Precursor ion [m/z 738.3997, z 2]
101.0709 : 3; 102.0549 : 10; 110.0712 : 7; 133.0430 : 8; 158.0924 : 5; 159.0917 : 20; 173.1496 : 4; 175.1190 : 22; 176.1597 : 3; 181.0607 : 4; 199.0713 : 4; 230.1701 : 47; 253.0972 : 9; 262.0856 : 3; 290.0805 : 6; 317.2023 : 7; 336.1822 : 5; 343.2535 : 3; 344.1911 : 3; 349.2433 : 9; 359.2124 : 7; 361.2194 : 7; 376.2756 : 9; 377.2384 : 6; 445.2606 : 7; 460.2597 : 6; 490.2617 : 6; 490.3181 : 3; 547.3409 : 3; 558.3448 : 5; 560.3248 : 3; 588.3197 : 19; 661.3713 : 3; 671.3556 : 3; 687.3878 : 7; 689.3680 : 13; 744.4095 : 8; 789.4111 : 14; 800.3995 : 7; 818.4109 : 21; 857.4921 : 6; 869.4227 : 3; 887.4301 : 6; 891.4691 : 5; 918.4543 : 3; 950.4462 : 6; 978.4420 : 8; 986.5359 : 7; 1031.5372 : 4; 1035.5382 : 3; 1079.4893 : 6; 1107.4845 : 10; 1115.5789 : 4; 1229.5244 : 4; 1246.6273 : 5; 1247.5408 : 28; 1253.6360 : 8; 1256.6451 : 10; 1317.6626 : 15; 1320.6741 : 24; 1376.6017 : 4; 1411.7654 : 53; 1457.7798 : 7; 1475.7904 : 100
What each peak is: 175.1190 y1 +R, 361.2194 y3 +SV, 490.2617 y4 +E, 789.4111 y7 +GLE, 918.4543 y8 +E, 1031.5372 y9 +L, 317.2023 b1 +(tmt)-S, 445.2606 b2 +Q, 558.3448 b3 +L, 687.3878 b4 +E, 744.4095 b5 +G, 857.4921 b6 +L, 986.5359 b7 +E, 1115.5789 b8 +E, 158.0924 y1-NH3, 344.1911 y3-NH3, 1475.7904 parent, 101.0709 immonium Q, 102.0549 immonium E, 230.1701 tag ion
Suggested sequence: (tmt)-SQLEGLEESVR
Reliability: secure, 99%
Modifications: a TMT 6/10/11-plex tag on the N-terminus; Calculated monoisotopic mass: 1474.7830 Da; Cleavages seen: 9 of 10; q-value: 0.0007; Source protein: Plexin-B2 (PLXNB2, O15031); Precursor neutral mass: 1474.785 Da; Order not shown by the fragments: S9-V10

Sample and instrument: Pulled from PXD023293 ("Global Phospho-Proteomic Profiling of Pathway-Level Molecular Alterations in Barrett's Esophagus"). Organism(s): Homo sapiens. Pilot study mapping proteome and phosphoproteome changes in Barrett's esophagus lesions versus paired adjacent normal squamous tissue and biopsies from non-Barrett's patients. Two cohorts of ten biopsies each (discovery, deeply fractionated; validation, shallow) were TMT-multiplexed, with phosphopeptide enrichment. Sample details: material: esophageal biopsy; multiplexed: Barrett's esophagus, paired adjacent normal and non-Barrett's control biopsies. Cleavage enzyme: trypsin. Recorded on Q Exactive HF-X. Where isotope peaks gave a fragment's charge, it was converted to its singly charged m/z.